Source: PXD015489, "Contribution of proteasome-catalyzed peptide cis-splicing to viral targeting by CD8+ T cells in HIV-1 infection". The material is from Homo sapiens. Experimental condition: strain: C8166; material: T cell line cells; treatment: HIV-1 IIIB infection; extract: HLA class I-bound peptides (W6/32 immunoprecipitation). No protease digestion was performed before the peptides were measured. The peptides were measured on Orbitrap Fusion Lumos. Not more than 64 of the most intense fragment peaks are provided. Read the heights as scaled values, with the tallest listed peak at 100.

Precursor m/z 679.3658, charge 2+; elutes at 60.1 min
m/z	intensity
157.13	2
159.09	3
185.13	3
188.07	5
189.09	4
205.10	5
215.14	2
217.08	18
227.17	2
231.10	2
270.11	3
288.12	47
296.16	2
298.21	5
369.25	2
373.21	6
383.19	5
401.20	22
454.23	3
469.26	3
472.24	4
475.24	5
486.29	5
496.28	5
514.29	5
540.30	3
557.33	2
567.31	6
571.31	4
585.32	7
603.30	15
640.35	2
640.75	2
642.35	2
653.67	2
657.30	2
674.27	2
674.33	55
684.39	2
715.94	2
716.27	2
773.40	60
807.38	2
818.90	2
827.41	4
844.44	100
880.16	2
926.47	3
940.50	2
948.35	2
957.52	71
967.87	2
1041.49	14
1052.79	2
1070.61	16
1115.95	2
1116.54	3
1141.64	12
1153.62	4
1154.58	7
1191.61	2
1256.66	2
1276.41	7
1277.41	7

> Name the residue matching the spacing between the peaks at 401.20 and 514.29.
Measured gap 113.09 versus residue mass 113.08: a match to leucine or isoleucine (L/I).

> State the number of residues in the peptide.
The peptide is 12 residues long.

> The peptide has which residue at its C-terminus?
Tryptophan [W].

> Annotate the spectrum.
157.13 int AL-CO; 159.09 imm W; 185.13 int AL; 189.09 a2; 205.10 y1; 217.08 b2; 227.17 int LL; 270.11 b3-H2O; 288.12 b3; 298.21 int ALL; 369.25 int ALLA; 373.21 a4; 383.19 b4-H2O; 401.20 b4; 475.24 y3; 486.29 a5; 496.28 b5-H2O; 514.29 b5; 557.33 a6; 567.31 b6-H2O; 585.32 b6; 603.30 y4; 657.30 y5-NH3; 674.33 y5; 684.39 b7; 773.40 y6; 827.41 y7-NH3; 844.44 y7; 940.50 y8-NH3; 957.52 y8; 1070.61 y9; 1141.64 y10; 1153.62 b11

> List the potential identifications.
1) SEALLAVAQNRW, 99%

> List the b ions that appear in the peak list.
b2, b3, b4, b5, b6, b7 and b11.